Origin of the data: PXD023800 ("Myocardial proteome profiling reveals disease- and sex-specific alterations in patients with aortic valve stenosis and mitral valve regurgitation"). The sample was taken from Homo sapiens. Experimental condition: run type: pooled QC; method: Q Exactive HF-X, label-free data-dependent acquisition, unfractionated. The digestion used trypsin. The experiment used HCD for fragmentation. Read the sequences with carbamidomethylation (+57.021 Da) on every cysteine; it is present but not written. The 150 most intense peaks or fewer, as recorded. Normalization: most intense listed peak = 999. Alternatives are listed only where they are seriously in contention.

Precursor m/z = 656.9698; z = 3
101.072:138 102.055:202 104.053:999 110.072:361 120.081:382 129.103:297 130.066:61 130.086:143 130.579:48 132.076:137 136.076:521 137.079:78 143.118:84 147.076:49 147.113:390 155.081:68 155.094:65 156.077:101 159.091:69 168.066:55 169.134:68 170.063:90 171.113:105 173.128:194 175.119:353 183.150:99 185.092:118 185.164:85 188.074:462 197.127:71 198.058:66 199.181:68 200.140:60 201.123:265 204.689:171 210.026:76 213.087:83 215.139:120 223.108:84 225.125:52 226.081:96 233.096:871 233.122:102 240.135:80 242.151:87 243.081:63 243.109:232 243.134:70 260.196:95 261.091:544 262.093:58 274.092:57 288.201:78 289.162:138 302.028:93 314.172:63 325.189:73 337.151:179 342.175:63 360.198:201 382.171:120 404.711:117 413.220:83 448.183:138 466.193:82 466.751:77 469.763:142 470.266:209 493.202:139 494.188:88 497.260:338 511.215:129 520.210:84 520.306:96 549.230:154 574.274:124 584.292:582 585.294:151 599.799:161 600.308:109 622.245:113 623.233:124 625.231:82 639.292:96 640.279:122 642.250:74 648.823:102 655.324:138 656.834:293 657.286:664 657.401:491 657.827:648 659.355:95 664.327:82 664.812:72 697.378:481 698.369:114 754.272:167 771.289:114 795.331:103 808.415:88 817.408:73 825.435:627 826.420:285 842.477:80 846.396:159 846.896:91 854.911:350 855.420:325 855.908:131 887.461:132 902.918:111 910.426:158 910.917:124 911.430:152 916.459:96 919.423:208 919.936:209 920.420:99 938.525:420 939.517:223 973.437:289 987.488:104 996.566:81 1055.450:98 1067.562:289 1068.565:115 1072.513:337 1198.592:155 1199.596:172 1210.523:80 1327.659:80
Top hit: MEGD(-18.01)LNEMEIQLSHANR
Confidence: 0.85
Not ruled out: none
Modifications: dehydration on D4; Formula: C80H129N25O29S2; Calculated mass: 1967.8829 Da; Precursor error: +2.3 ppm; Bond coverage: 13 of 16
Peak labels: 101.072 = immonium Q, 102.055 = immonium E, 104.053 = immonium M, 110.072 = immonium H, 173.128 = internal LS-CO, 175.119 = y1, 201.123 = internal LS, 215.139 = internal EI-CO, 225.125 = internal EI-H2O, 233.096 = a2, 242.151 = internal IQ, 243.081 = b2-H2O, 243.134 = internal EI, 261.091 = b2, 262.093 = b2 M+1, 289.162 = y2, 360.198 = y3, 382.171 = internal GD(-18.01)LN, 404.711 = y7-NH3++, 413.220 = y7++, 469.763 = y8++, 497.260 = y4, 584.292 = y5, 585.294 = y5 M+1, 599.799 = y10++, 625.231 = b6-NH3, 642.250 = b6, 655.324 = y11-H2O++, 664.327 = y11++, 697.378 = y6, 754.272 = b7-NH3, 771.289 = b7, 808.415 = y7-NH3, 825.435 = y7, 846.396 = y15-NH3++, 846.896 = y15-NH3++ M+1, 854.911 = y15++, 855.420 = y15++ M+1, 910.426 = y16-H2O++, 910.917 = y16-NH3++, 919.423 = y16++, 938.525 = y8, 1067.562 = y9, 1068.565 = y9 M+1, 1198.592 = y10, 1199.596 = y10 M+1, 1327.659 = y11